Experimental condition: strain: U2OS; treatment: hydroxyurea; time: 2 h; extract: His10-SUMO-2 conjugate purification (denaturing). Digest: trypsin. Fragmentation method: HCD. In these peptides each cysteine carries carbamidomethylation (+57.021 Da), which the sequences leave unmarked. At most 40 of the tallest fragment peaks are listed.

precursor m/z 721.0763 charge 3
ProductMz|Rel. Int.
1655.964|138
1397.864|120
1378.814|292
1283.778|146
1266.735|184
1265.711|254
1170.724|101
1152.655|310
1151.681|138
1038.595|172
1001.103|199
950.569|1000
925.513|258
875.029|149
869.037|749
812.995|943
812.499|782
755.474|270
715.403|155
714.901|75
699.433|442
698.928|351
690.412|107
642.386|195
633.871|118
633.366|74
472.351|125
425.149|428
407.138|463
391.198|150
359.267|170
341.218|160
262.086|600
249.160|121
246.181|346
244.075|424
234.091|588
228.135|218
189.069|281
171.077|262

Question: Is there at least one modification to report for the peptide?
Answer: Negative.

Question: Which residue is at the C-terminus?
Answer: Residue: lysine (K).

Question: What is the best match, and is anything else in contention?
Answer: CTYLNILLQTRSPEILVK [99%]

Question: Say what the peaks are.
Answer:
m/z 246.181: y2
m/z 359.267: y3
m/z 472.351: y4
m/z 1283.778: y11
m/z 642.386: y11(2+)
m/z 698.928: y12(2+)
m/z 755.474: y13(2+)
m/z 812.499: y14(2+)
m/z 869.037: y15(2+)
m/z 950.569: y16(2+)
m/z 1001.103: y17(2+)
m/z 262.086: b2
m/z 425.149: b3
m/z 341.218: y6-NH3(2+)
m/z 1266.735: y11-NH3
m/z 633.871: y11-NH3(2+)
m/z 690.412: y12-NH3(2+)
m/z 244.075: b2-H2O
m/z 407.138: b3-H2O
m/z 234.091: a2
m/z 715.403: precursor-NH3(3+)
m/z 228.135: internal LN
m/z 391.198: internal YLN
m/z 699.433: y12(2+) 13C
m/z 812.995: y14(2+) 13C